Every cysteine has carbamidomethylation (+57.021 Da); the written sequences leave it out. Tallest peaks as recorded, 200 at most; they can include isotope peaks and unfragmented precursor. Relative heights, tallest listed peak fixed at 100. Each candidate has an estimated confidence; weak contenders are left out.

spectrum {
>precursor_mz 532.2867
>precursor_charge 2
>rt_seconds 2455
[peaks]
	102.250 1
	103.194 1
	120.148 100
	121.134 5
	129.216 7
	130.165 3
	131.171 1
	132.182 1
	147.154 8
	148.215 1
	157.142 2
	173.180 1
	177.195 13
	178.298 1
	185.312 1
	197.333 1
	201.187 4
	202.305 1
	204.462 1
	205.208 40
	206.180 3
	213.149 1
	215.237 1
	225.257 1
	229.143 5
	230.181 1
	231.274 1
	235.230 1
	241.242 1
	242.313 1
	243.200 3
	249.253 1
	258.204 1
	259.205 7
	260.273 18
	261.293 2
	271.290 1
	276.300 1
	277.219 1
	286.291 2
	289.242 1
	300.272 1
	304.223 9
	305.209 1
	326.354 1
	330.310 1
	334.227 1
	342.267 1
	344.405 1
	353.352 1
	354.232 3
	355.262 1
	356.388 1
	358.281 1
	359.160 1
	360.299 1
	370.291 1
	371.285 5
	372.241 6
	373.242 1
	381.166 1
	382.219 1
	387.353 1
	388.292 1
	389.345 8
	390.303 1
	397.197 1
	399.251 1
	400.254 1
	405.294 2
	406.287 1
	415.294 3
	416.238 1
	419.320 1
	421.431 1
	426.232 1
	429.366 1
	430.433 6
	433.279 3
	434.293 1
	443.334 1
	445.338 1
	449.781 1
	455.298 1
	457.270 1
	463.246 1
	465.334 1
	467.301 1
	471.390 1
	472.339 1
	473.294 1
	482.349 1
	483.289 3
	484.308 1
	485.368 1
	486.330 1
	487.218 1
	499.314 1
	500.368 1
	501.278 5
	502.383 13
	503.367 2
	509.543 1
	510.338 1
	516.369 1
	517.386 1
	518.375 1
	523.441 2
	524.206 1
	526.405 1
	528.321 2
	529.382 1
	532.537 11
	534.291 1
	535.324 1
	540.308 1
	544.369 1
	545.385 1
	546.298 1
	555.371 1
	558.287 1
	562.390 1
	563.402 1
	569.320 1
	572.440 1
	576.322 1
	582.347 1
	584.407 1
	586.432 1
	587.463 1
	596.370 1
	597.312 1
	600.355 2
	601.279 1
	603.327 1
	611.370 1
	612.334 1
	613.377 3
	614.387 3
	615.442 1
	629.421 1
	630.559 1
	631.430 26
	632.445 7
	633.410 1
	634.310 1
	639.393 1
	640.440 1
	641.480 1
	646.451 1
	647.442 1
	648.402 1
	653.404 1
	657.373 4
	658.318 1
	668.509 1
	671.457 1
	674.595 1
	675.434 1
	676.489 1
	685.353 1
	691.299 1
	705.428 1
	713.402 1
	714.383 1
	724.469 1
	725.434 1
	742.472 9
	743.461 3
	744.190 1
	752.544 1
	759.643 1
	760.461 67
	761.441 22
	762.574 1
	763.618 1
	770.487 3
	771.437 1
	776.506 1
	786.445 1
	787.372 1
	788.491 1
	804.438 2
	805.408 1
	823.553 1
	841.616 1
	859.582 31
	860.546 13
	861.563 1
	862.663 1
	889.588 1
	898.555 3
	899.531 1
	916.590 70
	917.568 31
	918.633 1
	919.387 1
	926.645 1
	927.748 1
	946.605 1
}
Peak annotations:
  484.308 y4-H2O+
Best hit: FGVEELELK (about even, 60%)
Neutral mass: 1062.559 Da

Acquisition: Experimental condition: run type: standard. Fragmentation mode: HCD. Source: synthetic peptides.